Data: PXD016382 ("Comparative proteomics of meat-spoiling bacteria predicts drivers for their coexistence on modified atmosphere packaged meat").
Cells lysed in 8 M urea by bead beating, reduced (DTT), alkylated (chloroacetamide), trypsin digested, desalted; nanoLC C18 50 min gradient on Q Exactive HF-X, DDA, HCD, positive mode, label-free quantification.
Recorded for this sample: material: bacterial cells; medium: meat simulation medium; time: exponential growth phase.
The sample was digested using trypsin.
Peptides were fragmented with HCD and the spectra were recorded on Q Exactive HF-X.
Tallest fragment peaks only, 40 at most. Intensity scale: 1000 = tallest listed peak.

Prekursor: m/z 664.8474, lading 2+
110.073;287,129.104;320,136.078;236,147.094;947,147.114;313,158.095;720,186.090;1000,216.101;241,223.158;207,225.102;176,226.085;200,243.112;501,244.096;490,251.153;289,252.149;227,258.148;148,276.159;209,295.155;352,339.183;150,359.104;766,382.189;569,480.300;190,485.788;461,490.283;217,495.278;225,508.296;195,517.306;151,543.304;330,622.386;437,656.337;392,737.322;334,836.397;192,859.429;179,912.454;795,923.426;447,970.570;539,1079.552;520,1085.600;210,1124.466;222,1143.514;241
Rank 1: NEDPEKVIQEK
P(correct): 99%
Other candidates: n/a
Mods: none
Formula: C56H93N15O22
Error: +13.8 ppm
Share of listed intensity explained: 27%
Neutral mass: 1327.680 Da
Order taken from the database: N1-E2, P4-V7, I8-Q9
Peak identities:
| m/z | ion |
|---|---|
| 129.104 | y1-H2O |
| 147.114 | y1 |
| 216.101 | a2 |
| 226.085 | b2-H2O |
| 244.096 | b2 |
| 258.148 | y2-H2O |
| 276.159 | y2 |
| 485.788 | y8++ |
| 517.306 | y4 |
| 543.304 | y9++ |
| 656.337 | precursor-NH3++ |
| 970.570 | y8 |
| 1085.600 | y9 |
Apparently also in the isolation window: NAGYSVDGAM[Oxidation]AEK, 2+, precursor 664.80. Ions: b2 186.090, b3 243.112, y7 737.322, y8 836.397, y9 923.426, y11 1143.514